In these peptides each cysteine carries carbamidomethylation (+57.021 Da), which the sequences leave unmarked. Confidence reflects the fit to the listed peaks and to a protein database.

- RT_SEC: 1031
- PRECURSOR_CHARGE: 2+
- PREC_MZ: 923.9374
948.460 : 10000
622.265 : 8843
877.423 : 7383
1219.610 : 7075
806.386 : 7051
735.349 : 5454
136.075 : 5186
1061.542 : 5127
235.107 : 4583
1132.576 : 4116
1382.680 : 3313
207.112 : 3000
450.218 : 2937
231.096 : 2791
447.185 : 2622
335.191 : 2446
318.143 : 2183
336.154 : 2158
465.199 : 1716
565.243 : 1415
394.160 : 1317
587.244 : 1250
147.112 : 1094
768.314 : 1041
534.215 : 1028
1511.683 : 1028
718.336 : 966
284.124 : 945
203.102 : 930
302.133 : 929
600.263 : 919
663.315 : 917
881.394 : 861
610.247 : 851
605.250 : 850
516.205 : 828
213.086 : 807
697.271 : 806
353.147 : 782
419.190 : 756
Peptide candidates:
* YATEYSALAAAIGDDSTK: 0.99
Modified residues: none | Formula: C80H123N19O31 | Bonds covered: 15 of 17 | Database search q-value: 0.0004 | Source protein: Glutamate dehydrogenase 2 (glud2, Q54VI3) | Residues: 390-407 | Order not shown by the fragments: Y1-A2, S16-T17
Ions assigned: 136.075 is Y immonium | 147.112 is y1 | 203.102 is int(TE-CO) | 207.112 is a2 | 213.086 is int(TE-H2O) | 231.096 is int(TE) | 235.107 is b2 | 284.124 is int(ATE-H2O) | 302.133 is int(ATE) | 318.143 is b3-H2O | 335.191 is y3 | 336.154 is b3 | 394.160 is int(TEY) | 447.185 is b4-H2O | 450.218 is y4 | 465.199 is b4 | 565.243 is y5 | 610.247 is b5-H2O | 622.265 is y6 | 735.349 is y7 | 768.314 is b7-H2O | 806.386 is y8 | 877.423 is y9 | 881.394 is b8-H2O | 948.460 is y10 | 1061.542 is y11 | 1132.576 is y12 | 1219.610 is y13 | 1382.680 is y14

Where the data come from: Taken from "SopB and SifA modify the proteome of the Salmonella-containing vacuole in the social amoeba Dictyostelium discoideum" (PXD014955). The study covers Dictyostelium discoideum and Salmonella enterica subsp. enterica serovar Typhimurium str. 14028S. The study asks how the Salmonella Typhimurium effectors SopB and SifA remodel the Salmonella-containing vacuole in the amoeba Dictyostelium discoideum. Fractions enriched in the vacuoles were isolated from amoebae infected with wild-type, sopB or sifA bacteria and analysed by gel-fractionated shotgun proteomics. Sample conditions: fraction: gel slice 3. Protease: trypsin. Fragmentation: HCD; instrument: Q Exactive.